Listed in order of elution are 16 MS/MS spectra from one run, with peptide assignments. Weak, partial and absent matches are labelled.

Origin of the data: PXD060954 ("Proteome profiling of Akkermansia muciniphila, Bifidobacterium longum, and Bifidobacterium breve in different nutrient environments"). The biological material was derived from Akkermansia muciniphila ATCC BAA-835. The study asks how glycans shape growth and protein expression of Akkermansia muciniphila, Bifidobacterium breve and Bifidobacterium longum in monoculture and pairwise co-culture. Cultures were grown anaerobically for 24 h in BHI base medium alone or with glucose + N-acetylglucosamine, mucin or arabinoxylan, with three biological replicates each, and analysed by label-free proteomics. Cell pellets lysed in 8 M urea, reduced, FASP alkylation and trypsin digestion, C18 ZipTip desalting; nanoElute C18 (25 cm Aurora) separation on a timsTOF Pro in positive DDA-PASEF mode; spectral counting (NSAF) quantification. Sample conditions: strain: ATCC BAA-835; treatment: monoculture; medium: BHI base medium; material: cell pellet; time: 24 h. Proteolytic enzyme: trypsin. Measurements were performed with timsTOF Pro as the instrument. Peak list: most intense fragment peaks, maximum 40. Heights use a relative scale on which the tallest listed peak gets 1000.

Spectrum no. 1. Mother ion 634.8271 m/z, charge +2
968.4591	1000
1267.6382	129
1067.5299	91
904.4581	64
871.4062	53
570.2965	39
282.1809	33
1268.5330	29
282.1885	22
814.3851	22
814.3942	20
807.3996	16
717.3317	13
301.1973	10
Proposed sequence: no reliable match
Observed mass: 1267.640 Da

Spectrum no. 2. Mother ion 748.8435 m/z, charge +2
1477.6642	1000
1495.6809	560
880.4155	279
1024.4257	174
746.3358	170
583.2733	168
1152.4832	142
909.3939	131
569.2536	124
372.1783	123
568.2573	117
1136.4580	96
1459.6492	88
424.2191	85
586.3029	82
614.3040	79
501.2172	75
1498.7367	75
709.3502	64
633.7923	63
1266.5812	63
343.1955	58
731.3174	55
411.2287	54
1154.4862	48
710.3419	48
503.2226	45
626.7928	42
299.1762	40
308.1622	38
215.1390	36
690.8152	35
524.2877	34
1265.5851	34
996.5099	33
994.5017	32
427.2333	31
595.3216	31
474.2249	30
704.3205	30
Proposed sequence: QTIQDYYGDTYK via the M+2 peak (near certain, 99%)
Observed mass: 1495.672 Da (M+2 peak)
Order not fixed by the main ion series: Q1-T2, G8-D9, T10-K12
Fragment annotation:
1477.6642	1000 (?)
1495.6809	560 (?)
880.4155	279 (?)
1024.4257	174 (y8)
746.3358	170 (y6)
583.2733	168 (y5)
1152.4832	142 (y9)
909.3939	131 (y7)
569.2536	124 (b5-NH3)
372.1783	123 (?)
568.2573	117 (?)
1136.4580	96 (?)
1459.6492	88 (?)
424.2191	85 (?)
586.3029	82 (?)
614.3040	79 (?)
501.2172	75 (?)
1498.7367	75 (?)
709.3502	64 (?)
633.7923	63 (?)
1266.5812	63 (y10+i)
343.1955	58 (b3)
731.3174	55 (?)
411.2287	54 (y3)
1154.4862	48 (?)
710.3419	48 (?)
503.2226	45 (?)
626.7928	42 (?)
299.1762	40 (?)
308.1622	38 (?)
215.1390	36 (?)
690.8152	35 (?)
524.2877	34 (?)
1265.5851	34 (y10)
996.5099	33 (?)
994.5017	32 (?)
427.2333	31 (?)
595.3216	31 (?)
474.2249	30 (?)
704.3205	30 (?)

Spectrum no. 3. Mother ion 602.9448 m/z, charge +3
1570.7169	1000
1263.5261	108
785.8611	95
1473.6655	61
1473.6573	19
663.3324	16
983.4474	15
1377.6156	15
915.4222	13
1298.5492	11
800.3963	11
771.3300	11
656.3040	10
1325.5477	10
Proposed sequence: YAPPIPEEHDSYC[Carbamidomethyl]VK via the M+2 peak (very likely, 90%)
Observed mass: 1805.813 Da (M+2 peak)
Order not fixed by the main ion series: Y1-A2, P4-I5, P6-H9, S11-K15
Fragment annotation:
1570.7169	1000 (y13)
1263.5261	108 (y10)
785.8611	95 (y13(2+))
1473.6655	61 (y12)
1473.6573	19 (?)
663.3324	16 (internal PPIPEE)
983.4474	15 (?)
1377.6156	15 (?)
915.4222	13 (?)
1298.5492	11 (?)
800.3963	11 (?)
771.3300	11 (y6)
656.3040	10 (y5)
1325.5477	10 (?)

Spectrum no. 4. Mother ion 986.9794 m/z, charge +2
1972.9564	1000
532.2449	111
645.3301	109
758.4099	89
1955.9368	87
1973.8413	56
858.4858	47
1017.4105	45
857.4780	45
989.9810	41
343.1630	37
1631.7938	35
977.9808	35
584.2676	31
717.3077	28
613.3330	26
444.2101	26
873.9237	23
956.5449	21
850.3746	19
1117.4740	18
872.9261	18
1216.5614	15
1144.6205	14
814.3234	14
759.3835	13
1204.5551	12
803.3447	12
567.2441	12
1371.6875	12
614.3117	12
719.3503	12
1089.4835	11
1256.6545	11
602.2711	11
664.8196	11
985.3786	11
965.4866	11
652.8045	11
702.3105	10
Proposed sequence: VENTSADGGN[Deamidated]AVVILNNER (very likely, 85%); or something unlisted (long shot, 15%)
Observed mass: 1971.944 Da
Order not fixed by the main ion series: V1-E2, S5-A6, G8-A11, N16-R19
Fragment annotation:
1972.9564	1000 (precursor)
532.2449	111 (y4)
645.3301	109 (y5)
758.4099	89 (y6)
1955.9368	87 (?)
1973.8413	56 (?)
858.4858	47 (y7+i)
1017.4105	45 (b11)
857.4780	45 (y7)
989.9810	41 (?)
343.1630	37 (b3)
1631.7938	35 (?)
977.9808	35 (precursor-H2O(2+))
584.2676	31 (b6-H2O)
717.3077	28 (b7)
613.3330	26 (?)
444.2101	26 (b4)
873.9237	23 (?)
956.5449	21 (y8)
850.3746	19 (?)
1117.4740	18 (?)
872.9261	18 (y17(2+))
1216.5614	15 (?)
1144.6205	14 (?)
814.3234	14 (b9-NH3)
759.3835	13 (?)
1204.5551	12 (?)
803.3447	12 (?)
567.2441	12 (?)
1371.6875	12 (y13)
614.3117	12 (?)
719.3503	12 (?)
1089.4835	11 (?)
1256.6545	11 (y12)
602.2711	11 (b6)
664.8196	11 (?)
985.3786	11 (?)
965.4866	11 (?)
652.8045	11 (?)
702.3105	10 (?)

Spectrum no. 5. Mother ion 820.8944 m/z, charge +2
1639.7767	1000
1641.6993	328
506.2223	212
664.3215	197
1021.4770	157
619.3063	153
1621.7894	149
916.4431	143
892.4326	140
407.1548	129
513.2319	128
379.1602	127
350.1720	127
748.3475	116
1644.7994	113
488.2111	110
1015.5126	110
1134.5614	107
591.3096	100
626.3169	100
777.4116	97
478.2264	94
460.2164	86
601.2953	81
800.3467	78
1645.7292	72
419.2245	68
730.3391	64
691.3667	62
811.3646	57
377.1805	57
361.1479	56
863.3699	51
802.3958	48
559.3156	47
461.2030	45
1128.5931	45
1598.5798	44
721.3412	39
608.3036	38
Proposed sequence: EGGYVLEDLGSTNGTK via the M+1 peak (very likely, 90%)
Observed mass: 1639.774 Da (M+1 peak)
Order not fixed by the main ion series: E1-Y4, G10-T12, N13-K16
Fragment annotation:
1639.7767	1000 (precursor)
1641.6993	328 (?)
506.2223	212 (b5)
664.3215	197 (y7)
1021.4770	157 (y10)
619.3063	153 (b6)
1621.7894	149 (?)
916.4431	143 (?)
892.4326	140 (y9)
407.1548	129 (b4)
513.2319	128 (?)
379.1602	127 (a4)
350.1720	127 (?)
748.3475	116 (b7)
1644.7994	113 (?)
488.2111	110 (b5-H2O)
1015.5126	110 (?)
1134.5614	107 (y11)
591.3096	100 (a6)
626.3169	100 (?)
777.4116	97 (y8)
478.2264	94 (a5)
460.2164	86 (?)
601.2953	81 (b6-H2O)
800.3467	78 (?)
1645.7292	72 (?)
419.2245	68 (y4)
730.3391	64 (b7-H2O)
691.3667	62 (?)
811.3646	57 (?)
377.1805	57 (internal GGYV)
361.1479	56 (?)
863.3699	51 (b8)
802.3958	48 (?)
559.3156	47 (?)
461.2030	45 (?)
1128.5931	45 (?)
1598.5798	44 (?)
721.3412	39 (?)
608.3036	38 (?)

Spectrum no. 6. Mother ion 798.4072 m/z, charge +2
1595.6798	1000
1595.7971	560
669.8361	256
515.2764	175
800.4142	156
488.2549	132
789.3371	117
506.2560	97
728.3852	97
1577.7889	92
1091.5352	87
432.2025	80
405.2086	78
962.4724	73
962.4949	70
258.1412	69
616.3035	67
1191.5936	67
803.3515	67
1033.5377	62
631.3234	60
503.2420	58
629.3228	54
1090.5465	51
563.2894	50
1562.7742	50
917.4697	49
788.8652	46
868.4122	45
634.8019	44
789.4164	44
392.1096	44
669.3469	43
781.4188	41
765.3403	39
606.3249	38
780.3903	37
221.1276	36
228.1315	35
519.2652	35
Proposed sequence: TGVFTGAYAVNPVN[Deamidated]GK (very likely, 90%)
Observed mass: 1594.800 Da
Order not fixed by the main ion series: T1-V3, Y8-A9, P12-K16
Fragment annotation:
1595.6798	1000 (?)
1595.7971	560 (precursor)
669.8361	256 (y13(2+))
515.2764	175 (y5)
800.4142	156 (?)
488.2549	132 (b5-H2O)
789.3371	117 (?)
506.2560	97 (b5)
728.3852	97 (y7)
1577.7889	92 (?)
1091.5352	87 (?)
432.2025	80 (?)
405.2086	78 (b4)
962.4724	73 (?)
962.4949	70 (y9)
258.1412	69 (b3)
616.3035	67 (b7-H2O)
1191.5936	67 (y12)
803.3515	67 (?)
1033.5377	62 (y10)
631.3234	60 (?)
503.2420	58 (?)
629.3228	54 (y6)
1090.5465	51 (y11)
563.2894	50 (b6)
1562.7742	50 (?)
917.4697	49 (?)
788.8652	46 (?)
868.4122	45 (b9)
634.8019	44 (?)
789.4164	44 (precursor-H2O(2+))
392.1096	44 (?)
669.3469	43 (?)
781.4188	41 (?)
765.3403	39 (?)
606.3249	38 (?)
780.3903	37 (?)
221.1276	36 (?)
228.1315	35 (?)
519.2652	35 (?)

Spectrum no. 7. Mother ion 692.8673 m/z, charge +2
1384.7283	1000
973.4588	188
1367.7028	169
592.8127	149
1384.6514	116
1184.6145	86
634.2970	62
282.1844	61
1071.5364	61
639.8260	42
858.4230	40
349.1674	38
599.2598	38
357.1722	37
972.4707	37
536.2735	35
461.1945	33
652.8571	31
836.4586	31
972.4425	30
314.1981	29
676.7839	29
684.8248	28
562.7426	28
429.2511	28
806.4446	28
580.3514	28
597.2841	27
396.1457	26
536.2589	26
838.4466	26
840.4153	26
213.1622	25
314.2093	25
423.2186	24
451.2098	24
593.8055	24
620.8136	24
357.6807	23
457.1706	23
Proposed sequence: SIIVD[Dehydrated]QLGVESDK (long shot, 35%); or something unlisted (likely, 65%)
Observed mass: 1383.720 Da
Fragment annotation:
1384.7283	1000 (precursor)
973.4588	188 (?)
1367.7028	169 (?)
592.8127	149 (y11(2+))
1384.6514	116 (?)
1184.6145	86 (y11)
634.2970	62 (y6)
282.1844	61 (?)
1071.5364	61 (y10)
639.8260	42 (?)
858.4230	40 (y8-NH3)
349.1674	38 (y3)
599.2598	38 (?)
357.1722	37 (?)
972.4707	37 (y9)
536.2735	35 (y10(2+))
461.1945	33 (y4-NH3)
652.8571	31 (?)
836.4586	31 (?)
972.4425	30 (?)
314.1981	29 (?)
676.7839	29 (?)
684.8248	28 (?)
562.7426	28 (?)
429.2511	28 (?)
806.4446	28 (?)
580.3514	28 (?)
597.2841	27 (?)
396.1457	26 (?)
536.2589	26 (?)
838.4466	26 (?)
840.4153	26 (?)
213.1622	25 (?)
314.2093	25 (b3)
423.2186	24 (?)
451.2098	24 (?)
593.8055	24 (?)
620.8136	24 (?)
357.6807	23 (?)
457.1706	23 (?)

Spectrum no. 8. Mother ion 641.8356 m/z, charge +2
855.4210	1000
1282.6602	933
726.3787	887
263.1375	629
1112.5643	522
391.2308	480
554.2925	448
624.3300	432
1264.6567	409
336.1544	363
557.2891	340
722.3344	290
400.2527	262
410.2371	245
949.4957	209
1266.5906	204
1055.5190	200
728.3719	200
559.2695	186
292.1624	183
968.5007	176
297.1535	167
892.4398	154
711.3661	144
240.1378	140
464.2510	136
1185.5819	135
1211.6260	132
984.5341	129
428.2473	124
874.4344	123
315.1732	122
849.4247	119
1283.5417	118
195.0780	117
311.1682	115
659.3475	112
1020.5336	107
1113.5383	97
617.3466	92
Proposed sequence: AVGSLETAYKPF (near certain, 99%)
Observed mass: 1281.657 Da
Order not fixed by the main ion series: T7-A8, P11-F12
Fragment annotation:
855.4210	1000 (y7)
1282.6602	933 (precursor)
726.3787	887 (y6)
263.1375	629 (y2)
1112.5643	522 (y10)
391.2308	480 (y3)
554.2925	448 (y4)
624.3300	432 (?)
1264.6567	409 (?)
336.1544	363 (internal TAY)
557.2891	340 (b6)
722.3344	290 (?)
400.2527	262 (a5)
410.2371	245 (b5-H2O)
949.4957	209 (?)
1266.5906	204 (?)
1055.5190	200 (y9)
728.3719	200 (?)
559.2695	186 (?)
292.1624	183 (internal YK)
968.5007	176 (y8)
297.1535	167 (b4-H2O)
892.4398	154 (b9)
711.3661	144 (b8-H2O)
240.1378	140 (?)
464.2510	136 (internal TAYK)
1185.5819	135 (?)
1211.6260	132 (y11)
984.5341	129 (?)
428.2473	124 (b5)
874.4344	123 (b9-H2O)
315.1732	122 (?)
849.4247	119 (?)
1283.5417	118 (?)
195.0780	117 (?)
311.1682	115 (?)
659.3475	112 (?)
1020.5336	107 (b10)
1113.5383	97 (?)
617.3466	92 (?)

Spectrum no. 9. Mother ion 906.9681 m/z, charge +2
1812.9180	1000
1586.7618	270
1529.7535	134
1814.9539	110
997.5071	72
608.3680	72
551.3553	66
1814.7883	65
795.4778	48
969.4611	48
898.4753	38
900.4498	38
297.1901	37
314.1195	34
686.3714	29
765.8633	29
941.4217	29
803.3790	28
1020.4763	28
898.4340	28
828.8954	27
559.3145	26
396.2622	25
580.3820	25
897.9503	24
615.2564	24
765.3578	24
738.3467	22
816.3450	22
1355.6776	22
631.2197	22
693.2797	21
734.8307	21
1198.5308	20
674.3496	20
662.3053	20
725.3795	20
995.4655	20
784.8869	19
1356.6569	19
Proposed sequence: LIGPGIGSVSEEDAEAIR (very likely, 90%)
Observed mass: 1811.922 Da
Order not fixed by the main ion series: P4-I6, S8-E11, A14-R18
Fragment annotation:
1812.9180	1000 (precursor)
1586.7618	270 (y16)
1529.7535	134 (y15)
1814.9539	110 (?)
997.5071	72 (?)
608.3680	72 (b7)
551.3553	66 (b6)
1814.7883	65 (?)
795.4778	48 (?)
969.4611	48 (?)
898.4753	38 (?)
900.4498	38 (?)
297.1901	37 (?)
314.1195	34 (?)
686.3714	29 (?)
765.8633	29 (?)
941.4217	29 (?)
803.3790	28 (y7)
1020.4763	28 (?)
898.4340	28 (?)
828.8954	27 (?)
559.3145	26 (y5)
396.2622	25 (?)
580.3820	25 (a7)
897.9503	24 (precursor-H2O(2+))
615.2564	24 (?)
765.3578	24 (?)
738.3467	22 (?)
816.3450	22 (?)
1355.6776	22 (?)
631.2197	22 (?)
693.2797	21 (?)
734.8307	21 (?)
1198.5308	20 (?)
674.3496	20 (y6)
662.3053	20 (?)
725.3795	20 (?)
995.4655	20 (?)
784.8869	19 (y16-H2O(2+))
1356.6569	19 (?)

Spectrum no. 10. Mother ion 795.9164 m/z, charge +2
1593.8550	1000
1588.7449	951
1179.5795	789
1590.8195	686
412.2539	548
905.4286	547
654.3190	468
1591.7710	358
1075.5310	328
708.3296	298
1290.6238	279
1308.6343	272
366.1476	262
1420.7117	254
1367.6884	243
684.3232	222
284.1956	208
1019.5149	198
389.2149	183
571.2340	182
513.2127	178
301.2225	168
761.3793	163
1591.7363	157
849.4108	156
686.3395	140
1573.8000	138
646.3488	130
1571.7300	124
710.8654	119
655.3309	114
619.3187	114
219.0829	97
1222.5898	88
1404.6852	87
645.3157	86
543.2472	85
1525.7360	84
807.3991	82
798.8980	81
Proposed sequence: AVLQPFQVTNTMNK (very likely, 90%)
Observed mass: 1589.818 Da
Order not fixed by the main ion series: A1-V2, P5-Q7, T9-K14
Fragment annotation:
1593.8550	1000 (?)
1588.7449	951 (?)
1179.5795	789 (y10)
1590.8195	686 (precursor)
412.2539	548 (b4)
905.4286	547 (?)
654.3190	468 (y11(2+))
1591.7710	358 (?)
1075.5310	328 (?)
708.3296	298 (y6)
1290.6238	279 (y11-NH3)
1308.6343	272 (?)
366.1476	262 (?)
1420.7117	254 (y12)
1367.6884	243 (?)
684.3232	222 (?)
284.1956	208 (b3)
1019.5149	198 (?)
389.2149	183 (?)
571.2340	182 (?)
513.2127	178 (?)
301.2225	168 (?)
761.3793	163 (?)
1591.7363	157 (?)
849.4108	156 (?)
686.3395	140 (?)
1573.8000	138 (?)
646.3488	130 (?)
1571.7300	124 (?)
710.8654	119 (y12(2+))
655.3309	114 (?)
619.3187	114 (?)
219.0829	97 (?)
1222.5898	88 (?)
1404.6852	87 (?)
645.3157	86 (y11-H2O(2+))
543.2472	85 (?)
1525.7360	84 (?)
807.3991	82 (y7)
798.8980	81 (?)

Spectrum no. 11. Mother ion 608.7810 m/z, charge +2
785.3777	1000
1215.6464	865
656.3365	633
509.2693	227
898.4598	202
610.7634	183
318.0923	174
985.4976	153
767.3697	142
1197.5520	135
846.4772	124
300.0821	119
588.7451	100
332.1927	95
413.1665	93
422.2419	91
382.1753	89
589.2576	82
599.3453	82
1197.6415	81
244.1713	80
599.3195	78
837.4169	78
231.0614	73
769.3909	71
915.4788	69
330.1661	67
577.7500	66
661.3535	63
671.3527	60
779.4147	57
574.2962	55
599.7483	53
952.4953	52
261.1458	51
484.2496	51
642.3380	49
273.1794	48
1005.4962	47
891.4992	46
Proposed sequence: DDSLEFSFGAK via the M+1 peak (near certain, 99%)
Observed mass: 1215.547 Da (M+1 peak)
Order not fixed by the main ion series: F8-K11
Fragment annotation:
785.3777	1000 (y7)
1215.6464	865 (?)
656.3365	633 (y6)
509.2693	227 (y5)
898.4598	202 (y8)
610.7634	183 (?)
318.0923	174 (b3)
985.4976	153 (y9)
767.3697	142 (y7-H2O)
1197.5520	135 (?)
846.4772	124 (?)
300.0821	119 (b3-H2O)
588.7451	100 (?)
332.1927	95 (?)
413.1665	93 (b4-H2O)
422.2419	91 (y4)
382.1753	89 (internal FSF)
589.2576	82 (?)
599.3453	82 (?)
1197.6415	81 (?)
244.1713	80 (?)
599.3195	78 (?)
837.4169	78 (?)
231.0614	73 (b2)
769.3909	71 (?)
915.4788	69 (?)
330.1661	67 (internal SLE)
577.7500	66 (?)
661.3535	63 (?)
671.3527	60 (?)
779.4147	57 (?)
574.2962	55 (?)
599.7483	53 (?)
952.4953	52 (?)
261.1458	51 (?)
484.2496	51 (y9-H2O(2+))
642.3380	49 (?)
273.1794	48 (?)
1005.4962	47 (?)
891.4992	46 (?)

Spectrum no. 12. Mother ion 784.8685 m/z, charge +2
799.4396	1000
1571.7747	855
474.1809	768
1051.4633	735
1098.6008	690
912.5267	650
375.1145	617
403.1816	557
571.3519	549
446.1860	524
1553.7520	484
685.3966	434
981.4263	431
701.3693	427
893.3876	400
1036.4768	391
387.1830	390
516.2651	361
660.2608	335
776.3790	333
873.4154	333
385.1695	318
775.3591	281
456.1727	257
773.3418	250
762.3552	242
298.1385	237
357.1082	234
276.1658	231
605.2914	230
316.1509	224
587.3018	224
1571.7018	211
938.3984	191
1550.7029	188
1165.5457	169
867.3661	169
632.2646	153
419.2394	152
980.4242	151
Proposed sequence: DSSLLASMNEC[Carbamidomethyl]ALR via the M+2 peak (very likely, 90%)
Observed mass: 1567.722 Da (M+2 peak)
Order not fixed by the main ion series: D1-L4, N9-R14
Fragment annotation:
799.4396	1000 (?)
1571.7747	855 (?)
474.1809	768 (?)
1051.4633	735 (y9)
1098.6008	690 (?)
912.5267	650 (?)
375.1145	617 (?)
403.1816	557 (b4)
571.3519	549 (?)
446.1860	524 (?)
1553.7520	484 (?)
685.3966	434 (?)
981.4263	431 (y8+i)
701.3693	427 (?)
893.3876	400 (y7)
1036.4768	391 (?)
387.1830	390 (?)
516.2651	361 (b5)
660.2608	335 (?)
776.3790	333 (?)
873.4154	333 (?)
385.1695	318 (b4-H2O)
775.3591	281 (?)
456.1727	257 (?)
773.3418	250 (?)
762.3552	242 (y6)
298.1385	237 (?)
357.1082	234 (?)
276.1658	231 (?)
605.2914	230 (?)
316.1509	224 (?)
587.3018	224 (b6)
1571.7018	211 (?)
938.3984	191 (?)
1550.7029	188 (?)
1165.5457	169 (?)
867.3661	169 (?)
632.2646	153 (?)
419.2394	152 (?)
980.4242	151 (y8)

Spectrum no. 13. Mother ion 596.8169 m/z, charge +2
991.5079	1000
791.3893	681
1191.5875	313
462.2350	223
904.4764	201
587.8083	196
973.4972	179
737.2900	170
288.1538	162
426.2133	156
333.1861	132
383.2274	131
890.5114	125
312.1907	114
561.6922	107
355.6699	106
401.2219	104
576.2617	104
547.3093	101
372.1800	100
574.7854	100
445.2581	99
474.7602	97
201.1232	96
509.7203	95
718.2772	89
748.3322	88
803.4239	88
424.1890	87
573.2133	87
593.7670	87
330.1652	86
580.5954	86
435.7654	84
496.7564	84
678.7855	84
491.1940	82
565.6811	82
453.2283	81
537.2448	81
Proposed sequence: TVSLSELEWK via the M+1 peak (near certain, 99%)
Observed mass: 1191.619 Da (M+1 peak)
Order not fixed by the main ion series: T1-V2, S5-L7, W9-K10
Fragment annotation:
991.5079	1000 (y8)
791.3893	681 (y6)
1191.5875	313 (?)
462.2350	223 (y3)
904.4764	201 (y7)
587.8083	196 (precursor-NH3(2+))
973.4972	179 (y8-H2O)
737.2900	170 (?)
288.1538	162 (b3)
426.2133	156 (?)
333.1861	132 (y2)
383.2274	131 (b4-H2O)
890.5114	125 (?)
312.1907	114 (?)
561.6922	107 (?)
355.6699	106 (?)
401.2219	104 (?)
576.2617	104 (?)
547.3093	101 (?)
372.1800	100 (?)
574.7854	100 (?)
445.2581	99 (?)
474.7602	97 (?)
201.1232	96 (b2)
509.7203	95 (?)
718.2772	89 (?)
748.3322	88 (?)
803.4239	88 (?)
424.1890	87 (?)
573.2133	87 (?)
593.7670	87 (?)
330.1652	86 (internal LSE)
580.5954	86 (?)
435.7654	84 (?)
496.7564	84 (?)
678.7855	84 (?)
491.1940	82 (?)
565.6811	82 (?)
453.2283	81 (?)
537.2448	81 (?)

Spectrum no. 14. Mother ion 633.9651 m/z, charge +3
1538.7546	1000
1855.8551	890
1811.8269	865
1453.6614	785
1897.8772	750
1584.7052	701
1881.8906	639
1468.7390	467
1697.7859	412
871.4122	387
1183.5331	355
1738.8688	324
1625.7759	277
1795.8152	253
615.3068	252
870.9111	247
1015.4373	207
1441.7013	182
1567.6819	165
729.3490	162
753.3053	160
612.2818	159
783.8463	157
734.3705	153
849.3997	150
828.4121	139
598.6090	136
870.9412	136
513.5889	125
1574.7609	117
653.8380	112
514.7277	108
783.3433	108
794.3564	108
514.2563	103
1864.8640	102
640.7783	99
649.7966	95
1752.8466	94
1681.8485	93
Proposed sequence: unassigned
Observed mass: 1898.873 Da

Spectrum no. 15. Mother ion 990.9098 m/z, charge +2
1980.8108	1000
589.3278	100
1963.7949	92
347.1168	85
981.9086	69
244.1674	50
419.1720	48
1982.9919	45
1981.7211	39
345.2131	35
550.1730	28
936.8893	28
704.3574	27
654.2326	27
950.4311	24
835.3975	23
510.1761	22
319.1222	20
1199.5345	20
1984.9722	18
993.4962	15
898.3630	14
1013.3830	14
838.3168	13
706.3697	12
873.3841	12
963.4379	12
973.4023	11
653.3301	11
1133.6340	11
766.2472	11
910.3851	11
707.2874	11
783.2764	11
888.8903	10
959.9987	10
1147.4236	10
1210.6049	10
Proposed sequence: WC[Carbamidomethyl]YGSETFDMDPFTPK (near certain, 99%)
Observed mass: 1979.805 Da
Order not fixed by the main ion series: W1-C2, G4-S5, T7-F8, P12-F13, P15-K16
Fragment annotation:
1980.8108	1000 (precursor)
589.3278	100 (y5)
1963.7949	92 (?)
347.1168	85 (b2)
981.9086	69 (precursor-H2O(2+))
244.1674	50 (y2)
419.1720	48 (?)
1982.9919	45 (?)
1981.7211	39 (?)
345.2131	35 (y3)
550.1730	28 (?)
936.8893	28 (?)
704.3574	27 (y6)
654.2326	27 (b5)
950.4311	24 (y8)
835.3975	23 (y7)
510.1761	22 (b3)
319.1222	20 (a2)
1199.5345	20 (?)
1984.9722	18 (?)
993.4962	15 (?)
898.3630	14 (?)
1013.3830	14 (b8-H2O)
838.3168	13 (?)
706.3697	12 (?)
873.3841	12 (?)
963.4379	12 (?)
973.4023	11 (?)
653.3301	11 (?)
1133.6340	11 (?)
766.2472	11 (?)
910.3851	11 (?)
707.2874	11 (?)
783.2764	11 (b6)
888.8903	10 (?)
959.9987	10 (?)
1147.4236	10 (?)
1210.6049	10 (?)

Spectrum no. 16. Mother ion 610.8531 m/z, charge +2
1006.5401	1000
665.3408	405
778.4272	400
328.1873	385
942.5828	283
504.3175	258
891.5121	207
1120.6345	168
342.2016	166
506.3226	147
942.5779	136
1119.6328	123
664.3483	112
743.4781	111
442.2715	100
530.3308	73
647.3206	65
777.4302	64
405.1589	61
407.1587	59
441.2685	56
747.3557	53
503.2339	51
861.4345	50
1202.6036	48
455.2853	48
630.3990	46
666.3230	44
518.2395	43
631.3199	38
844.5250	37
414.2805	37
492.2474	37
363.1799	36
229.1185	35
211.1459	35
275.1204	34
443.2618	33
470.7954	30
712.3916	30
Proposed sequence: VIDLIC[Carbamidomethyl]PFLK via the M+3 peak (likely, 75%); or something unlisted (long shot, 25%)
Observed mass: 1219.692 Da (M+3 peak)
Fragment annotation:
1006.5401	1000 (?)
665.3408	405 (?)
778.4272	400 (y6+i)
328.1873	385 (b3)
942.5828	283 (?)
504.3175	258 (y4)
891.5121	207 (?)
1120.6345	168 (?)
342.2016	166 (?)
506.3226	147 (?)
942.5779	136 (?)
1119.6328	123 (?)
664.3483	112 (y5)
743.4781	111 (?)
442.2715	100 (?)
530.3308	73 (?)
647.3206	65 (y5-NH3)
777.4302	64 (y6)
405.1589	61 (?)
407.1587	59 (?)
441.2685	56 (b4)
747.3557	53 (?)
503.2339	51 (?)
861.4345	50 (?)
1202.6036	48 (?)
455.2853	48 (?)
630.3990	46 (?)
666.3230	44 (?)
518.2395	43 (?)
631.3199	38 (?)
844.5250	37 (?)
414.2805	37 (?)
492.2474	37 (?)
363.1799	36 (?)
229.1185	35 (?)
211.1459	35 (?)
275.1204	34 (?)
443.2618	33 (?)
470.7954	30 (?)
712.3916	30 (?)